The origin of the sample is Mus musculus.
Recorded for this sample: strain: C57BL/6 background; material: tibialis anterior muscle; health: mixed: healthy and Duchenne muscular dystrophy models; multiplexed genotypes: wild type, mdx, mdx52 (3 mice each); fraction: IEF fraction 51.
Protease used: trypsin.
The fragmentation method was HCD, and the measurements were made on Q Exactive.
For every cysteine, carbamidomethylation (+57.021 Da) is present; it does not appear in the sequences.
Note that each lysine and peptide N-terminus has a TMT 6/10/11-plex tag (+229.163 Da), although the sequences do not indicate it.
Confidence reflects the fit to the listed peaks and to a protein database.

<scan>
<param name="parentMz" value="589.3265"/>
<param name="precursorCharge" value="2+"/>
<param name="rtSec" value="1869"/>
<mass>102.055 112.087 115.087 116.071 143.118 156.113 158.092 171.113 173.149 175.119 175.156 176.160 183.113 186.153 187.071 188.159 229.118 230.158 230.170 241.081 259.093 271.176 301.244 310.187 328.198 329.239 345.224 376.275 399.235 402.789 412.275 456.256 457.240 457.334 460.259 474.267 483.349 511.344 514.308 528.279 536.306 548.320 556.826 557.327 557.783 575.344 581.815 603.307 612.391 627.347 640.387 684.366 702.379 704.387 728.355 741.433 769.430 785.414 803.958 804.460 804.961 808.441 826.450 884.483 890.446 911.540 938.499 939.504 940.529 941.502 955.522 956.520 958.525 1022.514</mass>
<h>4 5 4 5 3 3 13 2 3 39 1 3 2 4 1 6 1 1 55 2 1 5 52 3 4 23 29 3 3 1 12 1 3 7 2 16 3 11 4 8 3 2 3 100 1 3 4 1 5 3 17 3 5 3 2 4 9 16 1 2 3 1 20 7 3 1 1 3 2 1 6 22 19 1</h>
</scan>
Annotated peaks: b3-H2O at 557.327 | whole tag at 230.170 | a1 at 301.244 | y1 at 175.119 | y3 at 345.224 | b1 at 329.239 | b6-CH4SO at 826.450 | b4-CH4SO at 640.387 | y4 at 474.267 | y7-CH4SO at 785.414 | y1-NH3 at 158.092 | b2-CH4SO at 412.275 | b3-CH4SO at 511.344 | b5-CH4SO at 769.430 | imm. R-NH3 at 112.087 | y6 at 702.379 | y2-NH3 at 271.176 | y3-NH3 at 328.198 | imm. E at 102.055 | b4 at 704.387 | b3 at 575.344 | b6 at 890.446 | y4-NH3 at 457.240 | y6-H2O at 684.366 | int. GL-CO at 143.118 | int. EE-H2O at 241.081 | int. GL at 171.113 | y5 at 603.307 | y4-H2O at 456.256 | int. EG at 187.071 | int. VE at 229.118 | int. EE at 259.093
Sequences that fit:
1) VM(ox)VEEGLR | 0.99
Chemical formula: C47[13C]4H89N12[15N]O16S | Cleavages seen: 7 of 7 | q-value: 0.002 | Protein: Phosphatidylserine lipase ABHD16A (Abhd16a, Q9Z1Q2) | Position in protein: 461-468 | Measured neutral mass: 1176.638 Da | Order taken from the database: none